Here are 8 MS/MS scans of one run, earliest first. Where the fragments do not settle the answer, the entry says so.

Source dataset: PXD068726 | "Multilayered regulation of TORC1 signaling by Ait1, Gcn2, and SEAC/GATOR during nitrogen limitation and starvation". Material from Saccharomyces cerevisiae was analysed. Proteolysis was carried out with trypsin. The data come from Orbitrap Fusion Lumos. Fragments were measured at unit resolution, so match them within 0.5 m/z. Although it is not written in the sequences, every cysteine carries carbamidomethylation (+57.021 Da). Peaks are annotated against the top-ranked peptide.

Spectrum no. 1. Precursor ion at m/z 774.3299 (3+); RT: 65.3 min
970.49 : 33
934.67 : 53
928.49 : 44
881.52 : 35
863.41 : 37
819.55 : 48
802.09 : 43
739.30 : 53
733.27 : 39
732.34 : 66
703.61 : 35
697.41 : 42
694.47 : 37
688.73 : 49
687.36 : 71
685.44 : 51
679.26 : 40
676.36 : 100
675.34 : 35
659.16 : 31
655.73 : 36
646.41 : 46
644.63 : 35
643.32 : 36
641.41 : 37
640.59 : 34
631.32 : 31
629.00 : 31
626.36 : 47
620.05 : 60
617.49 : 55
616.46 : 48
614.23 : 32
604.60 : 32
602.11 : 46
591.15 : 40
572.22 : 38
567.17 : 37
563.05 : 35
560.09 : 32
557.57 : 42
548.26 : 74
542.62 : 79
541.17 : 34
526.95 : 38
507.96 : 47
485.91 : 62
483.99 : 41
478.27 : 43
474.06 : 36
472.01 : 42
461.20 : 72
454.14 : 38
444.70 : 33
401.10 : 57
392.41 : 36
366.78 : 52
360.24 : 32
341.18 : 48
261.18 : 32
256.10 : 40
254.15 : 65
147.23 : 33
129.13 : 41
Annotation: 461.20 = y5, 548.26 = y6 +S, 732.34 = y8 +PS, 676.36 = y14^2, 254.15 = b2 +RP, 739.30 = b7, 970.49 = b10 +SGS, 485.91 = b10^2, 129.13 = a1, 626.36 = b13^2 or b6, 733.27 = y8+i
Top candidate: RPTSPSISGSGS[+79.9663]GGNS[+79.9663]PSSSAGAR (30%) or RPTSPSIS[+79.9663]GSGSGGNS[+79.9663]PSSSAGAR (10%) or RPTSPSIS[+79.9663]GS[+79.9663]GSGGNSPSSSAGAR (10%) or RPTSPSIS[+79.9663]GSGS[+79.9663]GGNSPSSSAGAR (10%)
These differ only in where the modification sits.
Measured neutral mass: 2319.968 Da

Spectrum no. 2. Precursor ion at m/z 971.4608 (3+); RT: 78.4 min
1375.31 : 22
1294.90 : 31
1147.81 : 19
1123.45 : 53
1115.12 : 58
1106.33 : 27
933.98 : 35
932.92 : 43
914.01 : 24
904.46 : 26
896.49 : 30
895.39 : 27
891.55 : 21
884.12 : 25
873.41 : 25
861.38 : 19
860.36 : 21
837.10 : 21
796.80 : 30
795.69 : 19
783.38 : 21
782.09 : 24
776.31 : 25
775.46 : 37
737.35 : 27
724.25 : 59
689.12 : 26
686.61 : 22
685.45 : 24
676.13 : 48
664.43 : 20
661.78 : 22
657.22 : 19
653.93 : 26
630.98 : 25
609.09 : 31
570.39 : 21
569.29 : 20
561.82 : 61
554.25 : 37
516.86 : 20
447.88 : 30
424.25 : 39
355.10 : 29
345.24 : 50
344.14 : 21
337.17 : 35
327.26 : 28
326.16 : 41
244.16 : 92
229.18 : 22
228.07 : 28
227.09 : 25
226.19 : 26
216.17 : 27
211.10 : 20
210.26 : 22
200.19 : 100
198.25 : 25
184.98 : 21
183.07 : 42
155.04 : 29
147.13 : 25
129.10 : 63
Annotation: 147.13 = y1 +K, 244.16 = y2 +P, 345.24 = y3 +T, 775.46 = y7, 516.86 = y9^2 +QE, 1147.81 = y10 +D, 1123.45 = y20^2, 228.07 = b2 +QV, 129.10 = y1-18, 226.19 = y2-18, 570.39 = y5-17, 210.26 = b2-18, 355.10 = b4-17, 561.82 = b11-98^2, 676.13 = b13-98^2, 200.19 = a2, 569.29 = b6-98 or y5-18, 904.46 = y8 or y16^2
Top candidate: QVGSS[+79.9663]KPEVIDLDTESDQESTNKTPK (90%)
Elemental formula: C117H195N32O52P; Calculated mass: 2911.3336 Da; Source protein: Replication factor C subunit 1 (RFC1, P38630); Location: 25-50; Organism: Saccharomyces cerevisiae; Measured neutral mass: 2911.361 Da

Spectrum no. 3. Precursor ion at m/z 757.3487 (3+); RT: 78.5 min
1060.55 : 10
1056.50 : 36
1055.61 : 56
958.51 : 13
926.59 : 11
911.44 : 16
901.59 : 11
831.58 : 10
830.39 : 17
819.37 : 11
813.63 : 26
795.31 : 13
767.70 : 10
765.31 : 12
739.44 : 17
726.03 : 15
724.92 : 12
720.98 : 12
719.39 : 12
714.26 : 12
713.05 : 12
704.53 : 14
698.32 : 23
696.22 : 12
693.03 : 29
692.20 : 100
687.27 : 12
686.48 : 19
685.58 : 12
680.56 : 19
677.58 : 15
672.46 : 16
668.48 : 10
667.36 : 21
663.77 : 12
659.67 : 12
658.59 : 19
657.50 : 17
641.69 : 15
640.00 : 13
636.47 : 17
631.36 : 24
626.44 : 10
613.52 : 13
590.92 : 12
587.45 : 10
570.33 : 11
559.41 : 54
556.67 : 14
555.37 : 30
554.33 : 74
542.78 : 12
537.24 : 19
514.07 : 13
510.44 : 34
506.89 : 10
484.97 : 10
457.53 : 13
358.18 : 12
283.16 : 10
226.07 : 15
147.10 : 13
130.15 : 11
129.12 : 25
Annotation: 554.33 = y5, 667.36 = y6 +I, 830.39 = y7 +Y, 901.59 = y8 +A, 958.51 = y9 +G, 1055.61 = y10 +P, 680.56 = y12^2 +HS[+79.9663], 911.44 = b8, 685.58 = b12^2, 720.98 = b13^2 +A, 283.16 = b3-98, 765.31 = b7-18, 559.41 = b10-98^2, 636.47 = b12-98^2, 129.12 = a1, 724.92 = parent-98^3, 555.37 = y5+i, 668.48 = y6+i, 831.58 = y7+i, 1056.50 = y10+i
Top candidate: RGS[+79.9663]TTTVQHS[+79.9663]PGAYIPPNAR (50%) or RGSTT[+79.9663]TVQHS[+79.9663]PGAYIPPNAR (25%) or RGST[+79.9663]TTVQHS[+79.9663]PGAYIPPNAR (15%) or RGSTTT[+79.9663]VQHS[+79.9663]PGAYIPPNAR (5%)
These differ only in where the modification sits.
Source protein: Serine/threonine-protein kinase KSP1 (KSP1, P38691); Location: 622-641; Organism: Saccharomyces cerevisiae; Measured neutral mass: 2269.024 Da

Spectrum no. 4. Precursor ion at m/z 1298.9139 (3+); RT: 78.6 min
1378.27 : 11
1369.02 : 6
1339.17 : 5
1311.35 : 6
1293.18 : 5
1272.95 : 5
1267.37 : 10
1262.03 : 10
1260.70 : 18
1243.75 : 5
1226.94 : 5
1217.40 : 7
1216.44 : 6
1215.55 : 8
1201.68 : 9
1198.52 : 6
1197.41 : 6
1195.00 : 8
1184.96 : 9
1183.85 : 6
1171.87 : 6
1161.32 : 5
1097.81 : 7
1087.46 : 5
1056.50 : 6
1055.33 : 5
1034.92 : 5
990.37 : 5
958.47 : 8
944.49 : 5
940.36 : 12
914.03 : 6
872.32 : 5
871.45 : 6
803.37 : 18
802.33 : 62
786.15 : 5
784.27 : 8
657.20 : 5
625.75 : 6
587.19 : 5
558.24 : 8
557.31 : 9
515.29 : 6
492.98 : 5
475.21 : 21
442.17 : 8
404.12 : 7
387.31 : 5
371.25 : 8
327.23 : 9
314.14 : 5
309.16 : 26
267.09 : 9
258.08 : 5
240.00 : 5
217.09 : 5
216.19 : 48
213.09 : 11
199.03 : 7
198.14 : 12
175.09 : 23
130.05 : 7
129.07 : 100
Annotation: 175.09 = y1 +R, 404.12 = y3 +ND, 475.21 = y4 +A, 1056.50 = y9, 657.20 = y11^2 +EQ, 1034.92 = y17^2, 130.05 = b1 +[+42.0106]-S, 217.09 = b2 +S, 442.17 = b4 +KP, 557.31 = b5 +D, 914.03 = b17^2, 587.19 = y5-17, 871.45 = y8-98, 958.47 = y9-98, 1215.55 = y11-98, 327.23 = b3-18, 784.27 = b8-18 or y7-18, 802.33 = y7 or b8, 1216.44 = y11-98+i
Top candidate: [+42.0106]-SSKPDTGSEISGPQRQEEQEQQIEQSS[+79.9663]PTEANDR (70%) or [+42.0106]-SSKPDTGSEISGPQRQEEQEQQIEQS[+79.9663]SPTEANDR (10%)
These differ only in where the modification sits.
Measured neutral mass: 3893.720 Da

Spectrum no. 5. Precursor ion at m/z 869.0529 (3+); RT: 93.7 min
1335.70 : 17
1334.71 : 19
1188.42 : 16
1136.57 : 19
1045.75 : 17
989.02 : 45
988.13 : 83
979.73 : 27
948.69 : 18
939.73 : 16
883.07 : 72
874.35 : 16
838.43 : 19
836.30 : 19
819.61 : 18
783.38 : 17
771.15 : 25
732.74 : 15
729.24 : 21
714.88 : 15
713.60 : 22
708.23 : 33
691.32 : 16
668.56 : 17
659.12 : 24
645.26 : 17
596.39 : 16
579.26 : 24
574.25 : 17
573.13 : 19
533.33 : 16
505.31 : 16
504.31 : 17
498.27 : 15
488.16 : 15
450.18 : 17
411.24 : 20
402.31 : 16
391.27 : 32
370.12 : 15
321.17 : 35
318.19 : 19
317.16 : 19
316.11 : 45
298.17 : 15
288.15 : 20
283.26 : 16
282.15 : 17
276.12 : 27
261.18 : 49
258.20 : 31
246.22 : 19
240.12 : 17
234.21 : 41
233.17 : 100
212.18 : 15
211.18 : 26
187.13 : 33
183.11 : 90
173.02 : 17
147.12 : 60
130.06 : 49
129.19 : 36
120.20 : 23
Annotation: 147.12 = y1 +K, 321.17 = y3 +SS, 450.18 = y4 +E, 579.26 = y5 +E, 708.23 = y6 +E, 1136.57 = y10, 261.18 = b2 +LF, 533.33 = b5 +GTN, 129.19 = y1-18, 130.06 = y1-17, 691.32 = y6-17, 883.07 = y16-98^2, 714.88 = b14-98^2, 233.17 = a2, 391.27 = a4, 836.30 = y7 or b16-98^2, 988.13 = y18-98^2 or y17^2, 120.20 = immonium F
Top candidate: LFGTNPIAETEES[+79.9663]GNEKEEESSK (85%) or LFGTNPIAET[+79.9663]EESGNEKEEESSK (10%)
These differ only in where the modification sits.
Elemental formula: C105H166N27O48P; Calculated mass: 2604.1116 Da; Source protein: Nucleolar protein 12 (NOP12, Q08208); Location: 172-194; Organism: Saccharomyces cerevisiae; Measured neutral mass: 2604.137 Da

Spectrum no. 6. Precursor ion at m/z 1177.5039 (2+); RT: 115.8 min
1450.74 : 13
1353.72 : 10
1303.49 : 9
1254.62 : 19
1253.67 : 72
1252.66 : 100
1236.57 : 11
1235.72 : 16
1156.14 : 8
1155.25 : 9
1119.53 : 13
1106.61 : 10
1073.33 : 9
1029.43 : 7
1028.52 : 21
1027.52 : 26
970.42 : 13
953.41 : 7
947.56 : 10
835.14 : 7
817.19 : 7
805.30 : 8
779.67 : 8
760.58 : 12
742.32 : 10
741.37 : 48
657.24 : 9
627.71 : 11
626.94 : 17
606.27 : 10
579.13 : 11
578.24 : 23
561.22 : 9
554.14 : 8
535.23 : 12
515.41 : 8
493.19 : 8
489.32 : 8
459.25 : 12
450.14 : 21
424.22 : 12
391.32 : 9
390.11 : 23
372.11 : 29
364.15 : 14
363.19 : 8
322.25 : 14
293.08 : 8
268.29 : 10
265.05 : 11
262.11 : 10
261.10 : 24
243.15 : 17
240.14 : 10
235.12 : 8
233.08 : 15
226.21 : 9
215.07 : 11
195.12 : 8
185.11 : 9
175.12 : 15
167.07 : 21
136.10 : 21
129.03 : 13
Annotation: 175.12 = y1 +R, 322.25 = y2 +F, 450.14 = y3 +Q, 578.24 = y4 +Q, 741.37 = y5 +Y, 970.42 = y7 +ND, 1027.52 = y8 +G, 1252.66 = y10 +PQ, 626.94 = y10^2, 1353.72 = y11 +T, 1450.74 = y12 +P, 261.10 = b2 +EM, 390.11 = b3 +E, 561.22 = y4-17, 953.41 = y7-17, 760.58 = y13-98^2, 817.19 = y14-98^2, 243.15 = b2-18, 372.11 = b3-18, 535.23 = b4-18, 606.27 = b5-18, 233.08 = a2, 136.10 = immonium Y, 579.13 = y4+i, 742.32 = y5+i, 1028.52 = y8+i, 1253.67 = y10+i
Top candidate: EMEYALS[+79.9663]PTPQGNDYQQFR (99%)
Elemental formula: C99H145N26O37PS; Calculated mass: 2352.9722 Da; Source protein: Serine/threonine protein kinase KIN1 (KIN1, P13185); Location: 606-624; Organism: Saccharomyces cerevisiae; Measured neutral mass: 2352.993 Da

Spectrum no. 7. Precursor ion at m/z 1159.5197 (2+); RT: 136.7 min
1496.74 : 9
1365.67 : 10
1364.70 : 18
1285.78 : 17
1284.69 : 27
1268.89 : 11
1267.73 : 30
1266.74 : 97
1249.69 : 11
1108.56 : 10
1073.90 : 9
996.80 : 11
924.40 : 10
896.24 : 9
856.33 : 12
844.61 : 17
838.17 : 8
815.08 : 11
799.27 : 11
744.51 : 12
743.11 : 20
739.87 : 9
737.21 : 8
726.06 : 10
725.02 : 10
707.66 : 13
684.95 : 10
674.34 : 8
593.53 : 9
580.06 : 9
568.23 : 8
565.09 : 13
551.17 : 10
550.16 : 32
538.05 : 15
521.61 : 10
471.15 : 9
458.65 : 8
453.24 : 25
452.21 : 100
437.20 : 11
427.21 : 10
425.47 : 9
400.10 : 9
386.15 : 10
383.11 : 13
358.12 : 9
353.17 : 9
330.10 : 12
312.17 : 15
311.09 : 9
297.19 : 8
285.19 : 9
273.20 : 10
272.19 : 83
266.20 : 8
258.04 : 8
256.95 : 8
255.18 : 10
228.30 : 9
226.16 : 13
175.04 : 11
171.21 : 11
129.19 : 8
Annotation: 175.04 = y1 +R, 272.19 = y2 +P, 550.16 = y4 +PT[+79.9663], 924.40 = y7 +NFI, 1364.70 = y11, 255.18 = y2-17, 452.21 = y4-98, 171.21 = b2-98, 386.15 = b4-98, 856.33 = b8-98, 1249.69 = y10-18 or b11-17, 1266.74 = y11-98 or b11, 551.17 = y4+i, 1365.67 = y11+i
Top candidate: TS[+79.9663]QSLEDLPSQQNFIPT[+79.9663]PR (40%) or T[+79.9663]SQSLEDLPSQQNFIPT[+79.9663]PR (30%) or TSQS[+79.9663]LEDLPSQQNFIPT[+79.9663]PR (25%)
These differ only in where the modification sits.
Source protein: BEM1-interacting protein 2 (BOI2, P39969); Location: 372-390; Organism: Saccharomyces cerevisiae; Measured neutral mass: 2317.025 Da

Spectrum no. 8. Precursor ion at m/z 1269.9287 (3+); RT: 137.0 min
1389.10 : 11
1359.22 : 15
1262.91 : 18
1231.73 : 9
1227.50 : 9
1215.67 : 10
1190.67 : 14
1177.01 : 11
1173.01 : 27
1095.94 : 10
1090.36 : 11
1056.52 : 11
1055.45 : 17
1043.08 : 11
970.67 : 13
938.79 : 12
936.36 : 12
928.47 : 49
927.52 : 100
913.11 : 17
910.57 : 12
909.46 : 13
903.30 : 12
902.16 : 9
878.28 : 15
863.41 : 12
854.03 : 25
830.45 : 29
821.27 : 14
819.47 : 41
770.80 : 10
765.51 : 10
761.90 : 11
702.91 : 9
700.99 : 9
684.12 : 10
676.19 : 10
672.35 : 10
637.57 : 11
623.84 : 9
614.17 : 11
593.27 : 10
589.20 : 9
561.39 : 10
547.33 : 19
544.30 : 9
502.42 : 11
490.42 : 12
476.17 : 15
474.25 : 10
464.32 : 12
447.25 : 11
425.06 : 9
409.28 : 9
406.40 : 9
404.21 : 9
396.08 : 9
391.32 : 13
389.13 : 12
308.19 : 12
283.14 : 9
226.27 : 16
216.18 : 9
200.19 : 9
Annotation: 490.42 = y5, 589.20 = y6 +V, 830.45 = y9 +PGS, 927.52 = y10 +P, 464.32 = y10^2, 903.30 = y18^2, 547.33 = b5, 200.19 = y2-18, 909.46 = y10-18, 854.03 = y18-98^2, 1190.67 = b22-98^2, 676.19 = b6-18 or y7, 1055.45 = y11 or y31-98^3, 928.47 = y10+i
Top candidate: DSTNEFVGS[+79.9663]PSLTSPQYIPS[+79.9663]PLSSTKPPGSVNSAAK (25%) or DSTNEFVGSPSLTS[+79.9663]PQYIPS[+79.9663]PLSSTKPPGSVNSAAK (15%) or DSTNEFVGS[+79.9663]PSLTS[+79.9663]PQYIPSPLSSTKPPGSVNSAAK (5%) or DSTNEFVGSPS[+79.9663]LTSPQYIPS[+79.9663]PLSSTKPPGSVNSAAK (5%)
These differ only in where the modification sits.
Measured neutral mass: 3806.764 Da